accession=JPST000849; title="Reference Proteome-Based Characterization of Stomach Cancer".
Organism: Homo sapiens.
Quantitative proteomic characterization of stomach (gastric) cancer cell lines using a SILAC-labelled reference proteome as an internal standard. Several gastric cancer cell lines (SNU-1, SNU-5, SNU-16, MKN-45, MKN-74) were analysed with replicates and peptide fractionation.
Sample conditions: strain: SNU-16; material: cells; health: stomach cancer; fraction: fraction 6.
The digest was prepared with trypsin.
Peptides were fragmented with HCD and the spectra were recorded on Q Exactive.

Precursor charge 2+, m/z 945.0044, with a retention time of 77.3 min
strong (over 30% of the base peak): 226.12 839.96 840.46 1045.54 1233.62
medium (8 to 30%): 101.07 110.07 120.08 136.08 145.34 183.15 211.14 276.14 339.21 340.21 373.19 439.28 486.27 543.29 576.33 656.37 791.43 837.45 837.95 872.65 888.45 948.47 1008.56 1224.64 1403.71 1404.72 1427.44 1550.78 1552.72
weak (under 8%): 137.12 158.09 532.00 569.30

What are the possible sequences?
LPQFGISTPGSDLHVNAK[Label:13C(6)15N(2)], confident, 99%

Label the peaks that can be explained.
340.21 (y3+) | 439.28 (y4+) | 576.33 (y5+) | 1045.54 (y10+) | 1233.62 (y12+) | 1403.71 (y14+) | 1550.78 (y15+) | 888.45 (y17++) | 211.14 (b2+) | 339.21 (b3+) | 486.27 (b4+) | 543.29 (b5+) | 656.37 (b6+) | 137.12 (y1-H2O+) | 183.15 (a2+) | 373.19 (int. PQF) | 101.07 (imm(Q)) | 110.07 (imm(H)) | 120.08 (imm(F)) | 1404.72 (y14+ isotope)

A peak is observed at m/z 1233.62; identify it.
The signal at m/z 1233.62 is annotated y12+: the last 12 residues (STPGSDLHVNAK), charge 1+.

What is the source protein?
Neuroblast differentiation-associated protein AHNAK (AHNAK, Q09666), residues 5408 to 5425.

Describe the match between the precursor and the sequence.
Theory gives m/z 945.0040; the error is then +0.4 ppm.

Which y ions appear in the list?
y3, y4, y5, y10, y12, y14, y15 and y17.